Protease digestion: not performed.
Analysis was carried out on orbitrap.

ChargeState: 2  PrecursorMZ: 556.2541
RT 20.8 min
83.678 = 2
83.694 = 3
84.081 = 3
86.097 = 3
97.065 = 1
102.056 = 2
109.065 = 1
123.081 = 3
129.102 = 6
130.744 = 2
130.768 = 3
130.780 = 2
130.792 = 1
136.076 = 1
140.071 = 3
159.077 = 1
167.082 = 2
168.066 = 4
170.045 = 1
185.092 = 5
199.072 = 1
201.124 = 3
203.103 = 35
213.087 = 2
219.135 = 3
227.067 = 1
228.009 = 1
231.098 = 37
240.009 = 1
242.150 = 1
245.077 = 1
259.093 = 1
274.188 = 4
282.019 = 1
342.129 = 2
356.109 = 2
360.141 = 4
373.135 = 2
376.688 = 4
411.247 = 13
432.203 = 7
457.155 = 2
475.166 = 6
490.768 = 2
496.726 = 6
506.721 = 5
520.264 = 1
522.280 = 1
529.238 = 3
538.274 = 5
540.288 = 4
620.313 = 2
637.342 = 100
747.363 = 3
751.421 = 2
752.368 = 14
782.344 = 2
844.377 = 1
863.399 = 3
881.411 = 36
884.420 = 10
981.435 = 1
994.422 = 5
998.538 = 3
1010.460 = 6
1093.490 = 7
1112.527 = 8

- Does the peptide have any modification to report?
  No modifications to list.

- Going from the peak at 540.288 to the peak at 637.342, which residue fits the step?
  The observed gap, 97.054, agrees with the residue mass of proline (P), 97.053.

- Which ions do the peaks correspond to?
  * 274.19 = y2 +RV
* 411.25 = y3 +H
* 540.29 = y4 +E
* 637.34 = y5 +P
* 752.37 = y6 +D
* 376.69 = y6²⁺
* 881.41 = y7 +E
* 1010.46 = y8 +E
* 231.10 = b2 +TE
* 360.14 = b3 +E
* 475.17 = b4 +D
* 994.42 = b8
* 522.28 = y4-H2O
* 620.31 = y5-NH3
* 863.40 = y7-H2O
* 432.20 = y7-H2O²⁺
* 496.73 = y8-H2O²⁺
* 213.09 = b2-H2O
* 342.13 = b3-H2O
* 457.16 = b4-H2O
* 203.10 = a2
* 227.07 = ED-H2O internal
* 245.08 = ED internal
* 259.09 = EE internal
* 520.26 = PEHR internal
* 102.06 = imm(E)

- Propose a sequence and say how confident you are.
  TEEDPEHRV
Confidence in the match: 0.99

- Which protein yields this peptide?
  Protein OS-9 (OS9, Q13438), residues 533 to 541.

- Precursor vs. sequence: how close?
  With a calculated m/z of 556.2544, the error comes to -0.5 ppm.

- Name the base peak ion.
  For m/z 637.342, the assignment is y5: the last 5 residues (PEHRV), charge 1+.

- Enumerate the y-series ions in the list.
  y2, y3, y4, y5, y6, y7 and y8.